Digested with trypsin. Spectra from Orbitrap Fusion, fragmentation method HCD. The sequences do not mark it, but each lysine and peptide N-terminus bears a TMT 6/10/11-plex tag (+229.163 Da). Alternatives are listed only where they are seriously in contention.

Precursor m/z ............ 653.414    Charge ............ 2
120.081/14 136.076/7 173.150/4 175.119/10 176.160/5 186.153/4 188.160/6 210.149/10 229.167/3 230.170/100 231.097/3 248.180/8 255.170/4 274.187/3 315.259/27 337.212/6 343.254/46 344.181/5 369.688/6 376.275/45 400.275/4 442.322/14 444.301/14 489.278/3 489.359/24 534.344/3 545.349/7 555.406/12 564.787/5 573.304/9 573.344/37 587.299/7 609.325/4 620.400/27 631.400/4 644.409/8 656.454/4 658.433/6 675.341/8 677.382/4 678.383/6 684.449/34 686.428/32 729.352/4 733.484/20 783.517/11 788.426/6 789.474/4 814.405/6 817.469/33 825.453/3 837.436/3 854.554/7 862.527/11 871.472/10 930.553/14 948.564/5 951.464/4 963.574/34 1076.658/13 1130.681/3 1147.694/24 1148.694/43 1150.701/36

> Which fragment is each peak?
y1 +K = 376.275 | y2 +L = 489.359 | y3 +M = 620.400 | y4 +L = 733.484 | y5 +E = 862.527 | y6 +T = 963.574 | b1 +L = 343.254 | b2 +T = 444.301 | b3 +E = 573.344 | b4 +L = 686.428 | b5 +M = 817.469 | b6 +L = 930.553 | a1 = 315.259 | a3 = 545.349 | a4 = 658.433 | a5 = 789.474 | precursor-H2O++ = 644.409 | int(TE) = 231.097 | int(TEL) = 344.181 | intact tag = 230.170

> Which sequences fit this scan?
#1 LTELMLK (high)

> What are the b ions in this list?
b1, b2, b3, b4, b5 and b6.

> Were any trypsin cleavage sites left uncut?
Zero missed sites.